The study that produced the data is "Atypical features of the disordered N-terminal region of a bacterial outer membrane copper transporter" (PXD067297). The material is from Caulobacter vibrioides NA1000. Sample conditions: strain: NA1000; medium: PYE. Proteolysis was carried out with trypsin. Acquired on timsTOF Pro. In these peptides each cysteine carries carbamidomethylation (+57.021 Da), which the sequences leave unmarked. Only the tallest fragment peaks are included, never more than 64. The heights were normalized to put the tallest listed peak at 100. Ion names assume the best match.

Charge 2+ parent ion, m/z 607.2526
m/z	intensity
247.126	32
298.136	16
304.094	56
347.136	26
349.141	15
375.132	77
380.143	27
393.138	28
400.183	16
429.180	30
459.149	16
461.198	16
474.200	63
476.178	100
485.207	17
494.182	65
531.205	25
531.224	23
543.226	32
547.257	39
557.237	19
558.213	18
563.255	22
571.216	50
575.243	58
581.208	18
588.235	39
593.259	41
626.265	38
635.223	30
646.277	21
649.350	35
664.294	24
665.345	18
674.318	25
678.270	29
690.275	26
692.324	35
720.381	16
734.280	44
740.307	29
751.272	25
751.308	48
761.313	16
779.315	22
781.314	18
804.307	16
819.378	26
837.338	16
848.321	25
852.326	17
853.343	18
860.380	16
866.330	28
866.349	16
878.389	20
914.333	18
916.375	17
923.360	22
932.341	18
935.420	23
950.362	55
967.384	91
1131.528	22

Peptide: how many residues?
Number of residues: 11.

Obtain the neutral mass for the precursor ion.
Computed: 1212.491 Da. Method: (m/z − 1.00728) × 2.

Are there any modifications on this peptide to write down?
No, there is none to report.

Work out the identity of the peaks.
  247.126 y(2)
  304.094 b(3)
  347.136 a(4)
  375.132 b(4)
  380.143 internal YDT
  393.138 internal NYD
  400.183 internal DAVN
  474.200 b(5)
  494.182 internal NYDT
  571.216 b(6)-NH3
  588.235 b(6)
  626.265 y(5)
  734.280 b(7)-NH3
  740.307 y(6)
  751.308 b(7)
  848.321 b(8)-H2O
  866.330 b(8)
  950.362 b(9)-NH3
  967.384 b(9)

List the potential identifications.
GMDAVNYDTVE
Posterior probability: 99%

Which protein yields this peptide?
Conserved hypothetical cytosolic protein (CCNA_01139, A0A0H3C6K4), residues 104 to 114.

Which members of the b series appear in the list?
b3, b4, b5, b6, b7, b8 and b9.

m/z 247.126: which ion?
m/z 247.126 is assigned as y(2), that is, the last 2 residues (VE), charge 1+.

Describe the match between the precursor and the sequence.
Error -5.1 ppm vs. calculated m/z 607.2557.